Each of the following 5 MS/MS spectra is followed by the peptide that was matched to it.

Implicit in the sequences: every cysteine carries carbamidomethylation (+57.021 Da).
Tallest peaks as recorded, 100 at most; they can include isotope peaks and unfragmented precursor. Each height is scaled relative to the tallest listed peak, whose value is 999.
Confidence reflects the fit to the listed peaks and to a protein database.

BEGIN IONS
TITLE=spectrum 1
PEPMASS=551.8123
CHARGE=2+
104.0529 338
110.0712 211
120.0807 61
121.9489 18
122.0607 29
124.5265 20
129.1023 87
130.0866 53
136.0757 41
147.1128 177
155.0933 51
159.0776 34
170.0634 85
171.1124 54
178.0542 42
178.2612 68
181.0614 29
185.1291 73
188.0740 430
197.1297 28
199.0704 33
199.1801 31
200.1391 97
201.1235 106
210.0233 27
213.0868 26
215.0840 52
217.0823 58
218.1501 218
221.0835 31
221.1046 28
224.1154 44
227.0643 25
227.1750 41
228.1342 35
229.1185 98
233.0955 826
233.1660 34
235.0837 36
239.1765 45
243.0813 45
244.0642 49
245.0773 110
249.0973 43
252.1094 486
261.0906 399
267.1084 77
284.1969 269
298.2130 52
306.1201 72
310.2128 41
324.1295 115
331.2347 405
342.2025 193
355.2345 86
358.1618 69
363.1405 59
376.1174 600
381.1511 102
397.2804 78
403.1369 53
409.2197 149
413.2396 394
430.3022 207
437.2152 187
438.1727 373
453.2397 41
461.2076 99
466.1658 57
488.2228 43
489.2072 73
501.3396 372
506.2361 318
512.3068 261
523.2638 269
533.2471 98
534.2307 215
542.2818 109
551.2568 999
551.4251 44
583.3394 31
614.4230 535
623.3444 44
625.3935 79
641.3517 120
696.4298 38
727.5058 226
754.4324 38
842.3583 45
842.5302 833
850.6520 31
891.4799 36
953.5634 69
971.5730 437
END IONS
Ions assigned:
147.1128 y1 +K
218.1501 y2 +A
331.2347 y3 +L
430.3022 y4 +V
501.3396 y5 +A
614.4230 y6 +L
727.5058 y7 +I
842.5302 y8 +D
971.5730 y9 +E
261.0906 b2 +ME
376.1174 b3 +D
129.1023 y1-H2O
130.0866 y1-NH3
200.1391 y2-H2O
201.1235 y2-NH3
953.5634 y9-H2O
243.0813 b2-H2O
233.0955 a2
171.1124 internal-AV
185.1291 internal-LA
199.1801 internal-IL-CO
217.0823 internal-ED-CO
227.0643 internal-ED-H2O
227.1750 internal-IL
229.1185 internal-DI
245.0773 internal-ED
284.1969 internal-LAV
298.2130 internal-ILA
342.2025 internal-DIL
355.2345 internal-AVLA
358.1618 internal-EDI
397.2804 internal-ILAV
413.2396 internal-DILA
104.0529 imm. M
Peptide: MEDILAVLAK, high, 99%
Calculated monoisotopic mass: 1101.6104 Da | Mass error: -0.3 ppm | Protein: ATP-dependent DNA helicase DDX31 (Ddx31, Q6NZQ2) | Position in protein: 519-528 | Order taken from the database: none

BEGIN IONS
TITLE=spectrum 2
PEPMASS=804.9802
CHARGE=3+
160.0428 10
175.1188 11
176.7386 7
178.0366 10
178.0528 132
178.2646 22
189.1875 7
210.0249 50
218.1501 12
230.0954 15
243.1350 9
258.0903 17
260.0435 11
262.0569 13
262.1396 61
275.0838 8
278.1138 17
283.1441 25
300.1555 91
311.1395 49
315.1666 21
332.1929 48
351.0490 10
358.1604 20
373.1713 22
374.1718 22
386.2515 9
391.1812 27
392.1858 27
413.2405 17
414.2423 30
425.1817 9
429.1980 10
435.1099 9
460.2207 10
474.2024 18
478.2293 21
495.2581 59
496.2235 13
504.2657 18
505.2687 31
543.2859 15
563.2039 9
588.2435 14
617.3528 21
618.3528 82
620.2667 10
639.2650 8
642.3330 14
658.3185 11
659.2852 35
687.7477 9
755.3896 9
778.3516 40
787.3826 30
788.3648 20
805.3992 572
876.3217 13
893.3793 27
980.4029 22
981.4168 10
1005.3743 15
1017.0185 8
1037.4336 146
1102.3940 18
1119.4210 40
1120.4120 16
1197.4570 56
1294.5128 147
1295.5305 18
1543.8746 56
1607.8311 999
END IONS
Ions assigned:
175.1188 y1 +R
778.3516 y6
893.3793 y7 +D
980.4029 y8 +S
1037.4336 y9 +G
1197.4570 y10 +C
1294.5128 y11 +P
275.0838 b2 +CN
435.1099 b3 +C
563.2039 b4 +K
876.3217 b7 +PTD
1005.3743 b8 +E
1119.4210 b9 +N
1102.3940 b9-NH3
Peptide: CNCKPTDENPCGSDSECLNR, fairly high, 90%
Calculated monoisotopic mass: 2411.9199 Da | Mass error: -0.5 ppm | Protein: Histone-lysine N-methyltransferase NSD2 (Nsd2, Q8BVE8) | Position in protein: 1016-1035 | Order taken from the database: C1-N2, P5-D7, S15-N19

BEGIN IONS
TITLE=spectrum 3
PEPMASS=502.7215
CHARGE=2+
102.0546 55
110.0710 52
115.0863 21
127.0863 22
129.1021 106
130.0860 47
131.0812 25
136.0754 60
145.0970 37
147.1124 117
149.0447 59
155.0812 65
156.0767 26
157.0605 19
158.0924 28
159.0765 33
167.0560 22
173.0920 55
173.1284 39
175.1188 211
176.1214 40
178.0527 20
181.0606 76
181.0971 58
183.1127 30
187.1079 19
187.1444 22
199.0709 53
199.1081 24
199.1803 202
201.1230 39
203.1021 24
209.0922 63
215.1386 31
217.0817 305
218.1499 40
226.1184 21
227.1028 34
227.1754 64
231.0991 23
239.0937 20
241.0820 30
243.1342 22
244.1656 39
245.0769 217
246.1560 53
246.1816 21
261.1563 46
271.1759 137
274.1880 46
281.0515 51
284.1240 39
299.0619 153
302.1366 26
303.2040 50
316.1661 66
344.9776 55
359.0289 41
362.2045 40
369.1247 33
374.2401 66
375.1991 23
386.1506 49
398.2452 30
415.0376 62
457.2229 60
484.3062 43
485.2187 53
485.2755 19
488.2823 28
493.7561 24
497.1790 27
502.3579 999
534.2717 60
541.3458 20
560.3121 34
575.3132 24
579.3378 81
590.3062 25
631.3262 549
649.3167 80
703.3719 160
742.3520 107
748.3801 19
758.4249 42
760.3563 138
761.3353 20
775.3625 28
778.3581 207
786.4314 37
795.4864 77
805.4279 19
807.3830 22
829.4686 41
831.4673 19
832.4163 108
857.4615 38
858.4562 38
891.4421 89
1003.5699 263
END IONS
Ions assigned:
147.1124 y1 +K
246.1816 y2 +V
303.2040 y3 +G
374.2401 y4 +A
534.2717 y5 +C
631.3262 y6 +P
316.1661 y6^2+
245.0769 b2 +DE
129.1021 y1-H2O
130.0860 y1-NH3
742.3520 y7-H2O
217.0817 a2
386.1506 internal-PCAG
485.2187 internal-PCAGV
102.0546 imm. E
Peptide: DEEPCAGVK, high, 99%
Calculated monoisotopic mass: 1003.4281 Da | Mass error: +0.4 ppm | Protein: PWWP domain-containing DNA repair factor 3A (Pwwp3a, Q6DID5) | Position in protein: 260-268 | Order taken from the database: D1-E2

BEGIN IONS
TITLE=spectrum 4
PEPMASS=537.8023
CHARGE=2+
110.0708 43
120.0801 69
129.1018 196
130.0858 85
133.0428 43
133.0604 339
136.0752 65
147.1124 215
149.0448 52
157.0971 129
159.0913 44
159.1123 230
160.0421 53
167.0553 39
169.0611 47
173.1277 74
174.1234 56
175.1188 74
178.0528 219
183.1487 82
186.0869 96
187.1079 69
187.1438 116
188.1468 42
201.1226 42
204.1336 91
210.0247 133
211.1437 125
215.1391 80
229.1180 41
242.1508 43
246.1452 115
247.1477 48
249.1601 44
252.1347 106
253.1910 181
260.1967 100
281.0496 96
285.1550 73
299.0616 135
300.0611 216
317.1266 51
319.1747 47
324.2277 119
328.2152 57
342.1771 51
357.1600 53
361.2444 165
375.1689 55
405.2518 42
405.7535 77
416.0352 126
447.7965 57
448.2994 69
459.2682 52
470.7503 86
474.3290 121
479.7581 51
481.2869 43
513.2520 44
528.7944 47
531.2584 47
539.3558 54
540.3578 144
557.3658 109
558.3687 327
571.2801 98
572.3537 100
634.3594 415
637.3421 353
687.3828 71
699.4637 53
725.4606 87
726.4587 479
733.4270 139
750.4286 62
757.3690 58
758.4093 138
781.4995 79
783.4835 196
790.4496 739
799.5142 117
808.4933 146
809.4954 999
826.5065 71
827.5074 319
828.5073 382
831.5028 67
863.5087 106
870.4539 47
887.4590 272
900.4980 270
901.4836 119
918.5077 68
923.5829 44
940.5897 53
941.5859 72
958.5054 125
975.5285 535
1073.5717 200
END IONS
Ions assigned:
147.1124 y1 +K
260.1967 y2 +L
361.2444 y3 +T
474.3290 y4 +L
634.3594 y5 +C
733.4270 y6 +V
790.4496 y7 +G
918.5077 y8 +Q
975.5285 y9 +G
157.0971 b2 +VG
285.1550 b3 +Q
342.1771 b4 +G
130.0858 y1-NH3
900.4980 y8-H2O
901.4836 y8-NH3
958.5054 y9-NH3
479.7581 y9-NH3^2+
129.1018 a2
528.7944 precursor-H2O^2+
317.1266 internal-GVC
357.1600 internal-CLT-H2O
375.1689 internal-CLT
133.0428 imm. C(cam)
Peptide: VGQGVCLTLK, high, 99%
Calculated monoisotopic mass: 1073.5903 Da | Mass error: -0.2 ppm | Protein: Protein RRP5 homolog (Pdcd11, Q6NS46) | Position in protein: 972-981 | Order taken from the database: none

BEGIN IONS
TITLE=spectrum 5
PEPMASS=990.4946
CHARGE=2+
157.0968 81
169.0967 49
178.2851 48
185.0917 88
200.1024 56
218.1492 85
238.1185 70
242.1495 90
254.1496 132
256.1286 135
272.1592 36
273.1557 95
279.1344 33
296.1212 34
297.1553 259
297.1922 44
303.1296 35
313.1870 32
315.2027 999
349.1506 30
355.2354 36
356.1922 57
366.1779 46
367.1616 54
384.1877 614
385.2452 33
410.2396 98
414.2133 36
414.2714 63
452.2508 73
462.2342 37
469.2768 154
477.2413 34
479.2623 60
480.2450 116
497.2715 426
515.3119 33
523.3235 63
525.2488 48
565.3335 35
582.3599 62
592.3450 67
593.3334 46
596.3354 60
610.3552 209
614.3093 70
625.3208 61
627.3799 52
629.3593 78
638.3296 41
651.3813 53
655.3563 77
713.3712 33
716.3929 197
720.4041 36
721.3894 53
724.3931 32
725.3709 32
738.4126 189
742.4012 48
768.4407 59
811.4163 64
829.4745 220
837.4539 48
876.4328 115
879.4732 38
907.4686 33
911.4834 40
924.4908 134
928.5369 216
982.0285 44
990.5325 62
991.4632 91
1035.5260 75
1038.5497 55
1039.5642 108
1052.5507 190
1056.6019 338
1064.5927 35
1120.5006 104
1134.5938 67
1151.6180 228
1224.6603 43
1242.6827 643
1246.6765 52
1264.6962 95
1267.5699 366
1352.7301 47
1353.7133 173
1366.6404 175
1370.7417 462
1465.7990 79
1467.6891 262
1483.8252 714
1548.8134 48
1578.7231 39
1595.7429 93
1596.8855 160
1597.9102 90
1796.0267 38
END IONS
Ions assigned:
477.2413 y4
614.3093 y5 +H
713.3712 y6 +V
876.4328 y7 +Y
1120.5006 y9 +ED
1267.5699 y10 +F
1366.6404 y11 +V
1467.6891 y12 +T
1595.7429 y13 +Q
272.1592 b3 +ATV
385.2452 b4 +L
1578.7231 y13-NH3
254.1496 b3-H2O
596.3354 b6-H2O
Peptide: ATVLQTVFEDYVHSSQR, fairly high, 90%
Calculated monoisotopic mass: 1978.9749 Da | Mass error: -0.1 ppm | Protein: ATP-dependent DNA helicase DDX31 (Ddx31, Q6NZQ2) | Position in protein: 554-570 | Order taken from the database: A1-V3, E9-D10, S14-R17

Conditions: The sample derives from Mus musculus. Mouse spermatogonial stem cells were differentiated in vitro for 48 h by co-culture with testicular somatic cells, and lysates were used for pull-down with biotinylated histone H3 peptides. Unmodified H3, H3K9me2 and H3S10ph peptide baits (three replicates each) were compared to identify modification-specific binding proteins. The sample was digested using trypsin. For these measurements the instrument was Orbitrap Fusion Lumos. These are deconvoluted peaks, so an ion of higher charge, the precursor included, can appear at its 1+ m/z.